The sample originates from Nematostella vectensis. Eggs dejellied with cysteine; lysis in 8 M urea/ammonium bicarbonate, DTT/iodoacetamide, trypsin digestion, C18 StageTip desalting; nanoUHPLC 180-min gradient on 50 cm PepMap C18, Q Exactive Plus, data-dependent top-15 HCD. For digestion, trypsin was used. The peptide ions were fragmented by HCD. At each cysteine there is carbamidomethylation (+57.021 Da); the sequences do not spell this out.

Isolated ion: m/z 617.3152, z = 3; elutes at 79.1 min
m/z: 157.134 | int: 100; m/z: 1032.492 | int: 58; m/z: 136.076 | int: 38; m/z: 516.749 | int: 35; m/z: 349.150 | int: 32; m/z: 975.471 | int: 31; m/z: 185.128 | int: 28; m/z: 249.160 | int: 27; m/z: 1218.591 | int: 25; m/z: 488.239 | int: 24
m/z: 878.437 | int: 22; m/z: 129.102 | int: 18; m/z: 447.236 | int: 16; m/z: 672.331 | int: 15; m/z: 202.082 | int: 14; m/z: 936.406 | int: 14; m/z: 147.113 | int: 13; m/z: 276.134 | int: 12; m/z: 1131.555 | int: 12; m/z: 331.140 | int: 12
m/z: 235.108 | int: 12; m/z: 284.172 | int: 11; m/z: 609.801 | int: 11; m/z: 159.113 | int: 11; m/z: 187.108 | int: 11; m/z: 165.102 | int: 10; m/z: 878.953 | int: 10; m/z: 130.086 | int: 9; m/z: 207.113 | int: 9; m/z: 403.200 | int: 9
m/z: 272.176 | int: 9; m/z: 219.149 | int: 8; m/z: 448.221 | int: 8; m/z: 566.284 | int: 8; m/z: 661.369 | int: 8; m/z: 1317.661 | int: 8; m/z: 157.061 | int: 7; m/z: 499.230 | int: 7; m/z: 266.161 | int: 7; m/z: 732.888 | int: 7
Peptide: AINSFVSVGPGCTIYHK
Conf.: 0.99
Chemical formula: C83H128N22O24S; Calculated monoisotopic mass: 1848.9193 Da; Precursor error: +2.4 ppm; Intensity explained: 78%; Bond coverage: 10 of 16; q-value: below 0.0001; Protein's organism: Nematostella vectensis; Observed mass: 1848.924 Da
Marked peaks:
y1-18	129.102
y1-17	130.086
imm. Y	136.076
y1	147.113
a2	157.134
VS-28 internal	159.113
b2	185.128
VS internal	187.108
NS internal	202.082
SF-28 internal	207.113
SF internal	235.108
y2-18	266.161
y2	284.172
NSF-18 internal	331.140
NSF internal	349.150
y3	447.236
NSFV internal	448.221
y8^2+	488.239
y9^2+	516.749
y10^2+	566.284
y11^2+	609.801
y5	661.369
y8	975.471
y9	1032.492
y10	1131.555
y11	1218.591
y12	1317.661